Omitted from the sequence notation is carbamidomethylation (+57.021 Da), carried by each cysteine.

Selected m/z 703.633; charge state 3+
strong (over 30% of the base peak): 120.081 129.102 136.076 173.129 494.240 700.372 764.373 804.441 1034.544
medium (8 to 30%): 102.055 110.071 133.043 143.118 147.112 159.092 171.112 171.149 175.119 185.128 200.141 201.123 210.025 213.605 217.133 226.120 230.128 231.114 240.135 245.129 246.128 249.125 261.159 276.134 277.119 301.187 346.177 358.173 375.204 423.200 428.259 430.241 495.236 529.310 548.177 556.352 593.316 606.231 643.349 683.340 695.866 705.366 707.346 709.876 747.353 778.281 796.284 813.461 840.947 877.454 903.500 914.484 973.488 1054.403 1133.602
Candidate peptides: {"TGGGCDFTFECIGNVATM[Oxidation]R": "99%"}
Elemental formula: C86H133N25O31S3 | Monoisotopic mass: 2107.8761 Da | Share of listed intensity explained: 38% | Cleavages seen: 8 of 18 | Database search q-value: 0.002 | Protein: S-(hydroxymethyl)glutathione dehydrogenase (DPMN_032745, A0A9D4M778) | Location: 260-278 | Order taken from the database: T1-D6, F7-T8, F9-C11, N14-V15, T17-M18
Annotated peaks:
102.055  imm(E)
120.081  imm(F)
133.043  imm(C(cam))
175.119  y1+
423.200  y3+
430.241  y4-CH4SO+
494.240  y4+
529.310  y5-CH4SO+
548.177  b6+
643.349  y6-CH4SO+
700.372  y7-CH4SO+
707.346  y6+
747.353  y7-NH3+
764.373  y7+
778.281  b8-H2O+
796.284  b8+
813.461  y8-CH4SO+
877.454  y8+
973.488  y9-CH4SO+
1054.403  b10-H2O+

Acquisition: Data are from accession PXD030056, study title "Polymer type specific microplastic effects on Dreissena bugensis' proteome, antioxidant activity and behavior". Taxonomy: Dreissena rostriformis bugensis. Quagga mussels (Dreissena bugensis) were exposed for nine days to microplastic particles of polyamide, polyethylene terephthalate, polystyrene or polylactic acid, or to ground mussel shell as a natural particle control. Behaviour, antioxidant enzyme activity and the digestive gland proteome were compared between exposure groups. Proteolysis: trypsin. MS instrument: Q Exactive HF-X.